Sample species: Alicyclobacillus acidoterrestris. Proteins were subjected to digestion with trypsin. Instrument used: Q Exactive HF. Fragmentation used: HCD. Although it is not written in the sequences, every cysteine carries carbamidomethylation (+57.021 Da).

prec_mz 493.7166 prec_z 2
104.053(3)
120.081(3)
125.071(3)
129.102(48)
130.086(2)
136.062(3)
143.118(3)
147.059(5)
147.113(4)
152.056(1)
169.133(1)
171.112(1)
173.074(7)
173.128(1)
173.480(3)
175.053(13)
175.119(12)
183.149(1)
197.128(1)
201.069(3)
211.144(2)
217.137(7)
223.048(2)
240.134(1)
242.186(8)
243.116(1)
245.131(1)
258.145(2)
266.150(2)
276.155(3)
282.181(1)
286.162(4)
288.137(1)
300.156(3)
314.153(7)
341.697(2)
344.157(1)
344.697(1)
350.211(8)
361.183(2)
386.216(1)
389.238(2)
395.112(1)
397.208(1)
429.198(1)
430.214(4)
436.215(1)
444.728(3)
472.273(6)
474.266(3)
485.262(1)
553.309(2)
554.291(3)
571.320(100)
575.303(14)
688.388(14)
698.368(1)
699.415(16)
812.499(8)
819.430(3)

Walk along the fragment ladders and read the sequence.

Precursor neutral mass is 985.419 Da (m/z 493.7166, charge state 2+).

y ions: C-terminus first, starting mass water plus a proton (19.018):
y1 147.113: +128.095 = K
y2 276.155: +129.042 = E
y3 389.238: +113.083 = L/I
y 575.303: +186.065 = perhaps W, or A + D, or E + G (order unknown)
y 688.388: +113.085 = L/I
y 819.430: +131.042 = M
MH+ - last y ion: 167.00 = S(+79.97)

Putting the steps together: S(+79.97)ML{186.065}LEK. This is not a full sequence. Mass does not tell L from I, so L stands for either.

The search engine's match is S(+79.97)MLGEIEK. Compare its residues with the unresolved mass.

186.065: GE, 186.064 by calculation
Whole peptide: calculated 985.419 Da, measured 985.419.

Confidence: very high
What each peak is: 104.053 imm M, 129.102 y1-H2O+, 130.086 y1-NH3+, 147.113 y1+, 201.069 b2-H3PO4+, 258.145 y2-H2O+, 276.155 y2+, 314.153 b3-H3PO4+, 344.697 y6++, 389.238 y3+, 444.728 p-H3PO4++, 575.303 y5+, 688.388 y6+, 819.430 y7+